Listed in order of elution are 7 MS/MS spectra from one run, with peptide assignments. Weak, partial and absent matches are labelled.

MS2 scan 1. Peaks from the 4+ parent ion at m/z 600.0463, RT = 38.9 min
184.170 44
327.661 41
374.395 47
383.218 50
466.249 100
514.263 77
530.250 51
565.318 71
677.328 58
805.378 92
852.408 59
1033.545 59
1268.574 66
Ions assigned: 383.22 -> y_3; 514.26 -> b_4; 530.25 -> y_4; 565.32 -> y_5-CH4SO; 677.33 -> b_5; 805.38 -> b_6; 852.41 -> y_14-NH3++; 1033.55 -> y_9-CH4SO
Top candidate: ERLDYQHTEKPEELVM[Oxidation]HAR
Match confidence: fairly high, 90%
Could also be: none

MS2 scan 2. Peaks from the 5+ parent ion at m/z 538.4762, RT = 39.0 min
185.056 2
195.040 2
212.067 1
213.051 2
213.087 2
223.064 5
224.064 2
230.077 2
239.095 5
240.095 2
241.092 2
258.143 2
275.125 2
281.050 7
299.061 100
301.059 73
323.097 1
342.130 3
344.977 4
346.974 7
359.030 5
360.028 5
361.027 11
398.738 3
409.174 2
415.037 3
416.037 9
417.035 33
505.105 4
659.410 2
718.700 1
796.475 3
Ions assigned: 212.07 -> b_2-H2O; 213.05 -> b_2-NH3; 230.08 -> b_2; 258.14 -> y_2-NH3; 398.74 -> y_7++; 659.41 -> y_6; 796.48 -> y_7
Top candidate: DNQLLKPDEPGHHHHHHGTLLQK
Match confidence: low, 60%
Could also be: none

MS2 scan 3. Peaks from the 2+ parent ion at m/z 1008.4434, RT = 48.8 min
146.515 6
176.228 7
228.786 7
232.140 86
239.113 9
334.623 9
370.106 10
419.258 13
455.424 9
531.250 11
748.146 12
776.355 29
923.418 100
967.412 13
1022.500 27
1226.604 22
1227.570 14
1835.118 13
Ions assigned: 232.14 -> y_2; 239.11 -> b_2-H2O; 531.25 -> y_5; 776.36 -> y_8; 923.42 -> y_9; 1022.50 -> y_10; 1226.60 -> y_12
Top candidate: QQM[Oxidation]EEQGFVFSGTSPDGR
Match confidence: fairly high, 90%
Could also be: none

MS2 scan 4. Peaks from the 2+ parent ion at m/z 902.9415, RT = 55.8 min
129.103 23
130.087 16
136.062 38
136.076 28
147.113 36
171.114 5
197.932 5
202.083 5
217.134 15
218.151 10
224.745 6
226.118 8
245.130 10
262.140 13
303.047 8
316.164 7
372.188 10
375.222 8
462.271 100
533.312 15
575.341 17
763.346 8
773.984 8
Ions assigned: 129.10 -> y_1-H2O; 130.09 -> y_1-NH3; 147.11 -> y_1; 226.12 -> b_2-H2O; 262.14 -> y_2; 372.19 -> b_3; 375.22 -> y_3; 575.34 -> y_5
Top candidate: DKQEAC[Carbamidomethyl]QQIESLLDK
Match confidence: fairly high, 90%
Could also be: none

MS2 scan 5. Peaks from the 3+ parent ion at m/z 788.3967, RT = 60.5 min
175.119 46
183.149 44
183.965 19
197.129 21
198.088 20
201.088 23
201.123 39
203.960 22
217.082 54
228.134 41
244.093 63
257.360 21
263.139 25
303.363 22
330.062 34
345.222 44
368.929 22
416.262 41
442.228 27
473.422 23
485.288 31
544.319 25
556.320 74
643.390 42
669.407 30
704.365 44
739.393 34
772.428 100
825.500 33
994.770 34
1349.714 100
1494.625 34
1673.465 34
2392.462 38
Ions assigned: 175.12 -> y_1; 345.22 -> y_3; 416.26 -> y_4; 442.23 -> b_4; 544.32 -> y_5; 643.39 -> y_6; 704.37 -> b_6; 772.43 -> y_7
Top candidate: QIEAVYVVTDEDTQEVQAGLR
Match confidence: fairly high, 90%
Could also be: none

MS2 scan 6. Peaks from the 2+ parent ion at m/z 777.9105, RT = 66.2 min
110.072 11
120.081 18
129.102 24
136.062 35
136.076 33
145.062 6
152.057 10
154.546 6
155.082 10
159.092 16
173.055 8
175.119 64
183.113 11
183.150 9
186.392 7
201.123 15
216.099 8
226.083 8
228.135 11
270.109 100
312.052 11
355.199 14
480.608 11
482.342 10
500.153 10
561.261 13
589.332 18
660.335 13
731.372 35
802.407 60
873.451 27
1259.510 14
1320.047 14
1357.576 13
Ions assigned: 175.12 -> y_1; 183.11 -> b_2-H2O; 201.12 -> b_2; 270.11 -> internal PGD; 561.26 -> y_5; 660.34 -> y_6; 731.37 -> y_7; 802.41 -> y_8; 873.45 -> y_9
Top candidate: LSVPGDIAAAVAEADR
Match confidence: fairly high, 90%
Could also be: none

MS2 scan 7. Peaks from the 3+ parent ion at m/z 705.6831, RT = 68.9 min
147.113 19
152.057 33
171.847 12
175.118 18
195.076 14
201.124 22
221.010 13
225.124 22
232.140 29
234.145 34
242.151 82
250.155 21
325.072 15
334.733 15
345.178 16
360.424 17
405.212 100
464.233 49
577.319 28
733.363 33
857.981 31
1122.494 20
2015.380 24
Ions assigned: 147.11 -> y_1; 225.12 -> b_2-NH3; 234.15 -> y_2; 242.15 -> b_2; 345.18 -> y_3-H2O; 405.21 -> b_3; 464.23 -> y_4; 577.32 -> y_5
Top candidate: IQYILEDC[Carbamidomethyl]GADFILTESK
Match confidence: fairly high, 90%
Could also be: none

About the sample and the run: Conditions of this sample: organism: Bacillus sp. The digest was prepared with trypsin.